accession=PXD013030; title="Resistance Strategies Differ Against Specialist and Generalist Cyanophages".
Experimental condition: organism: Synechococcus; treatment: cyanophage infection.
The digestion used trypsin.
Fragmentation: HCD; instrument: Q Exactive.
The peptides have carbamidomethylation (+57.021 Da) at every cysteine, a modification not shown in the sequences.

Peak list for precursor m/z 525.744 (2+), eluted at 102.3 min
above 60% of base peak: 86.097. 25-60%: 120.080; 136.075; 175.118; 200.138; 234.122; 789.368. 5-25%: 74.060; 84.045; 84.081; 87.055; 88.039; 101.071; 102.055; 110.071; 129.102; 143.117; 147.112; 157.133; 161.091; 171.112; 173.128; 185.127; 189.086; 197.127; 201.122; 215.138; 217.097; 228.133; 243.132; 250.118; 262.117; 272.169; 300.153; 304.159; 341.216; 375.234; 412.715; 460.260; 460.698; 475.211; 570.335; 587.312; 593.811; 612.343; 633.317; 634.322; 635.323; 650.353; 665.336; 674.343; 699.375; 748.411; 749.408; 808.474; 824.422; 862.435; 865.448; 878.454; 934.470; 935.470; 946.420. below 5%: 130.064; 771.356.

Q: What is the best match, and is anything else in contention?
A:
1) NFDSPDLSR 0.98

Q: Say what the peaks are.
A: 86.097 = imm. L/I; 87.055 = a1; 88.039 = imm. D; 120.080 = imm. F; 175.118 = y1; 234.122 = a2; 262.117 = b2; 375.234 = y3; 587.312 = y5; 674.343 = y6; 771.356 = y7-18; 789.368 = y7

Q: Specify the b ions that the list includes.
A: b2.

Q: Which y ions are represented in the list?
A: y1, y3, y5, y6 and y7.

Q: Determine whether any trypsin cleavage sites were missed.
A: Missed cleavages: none.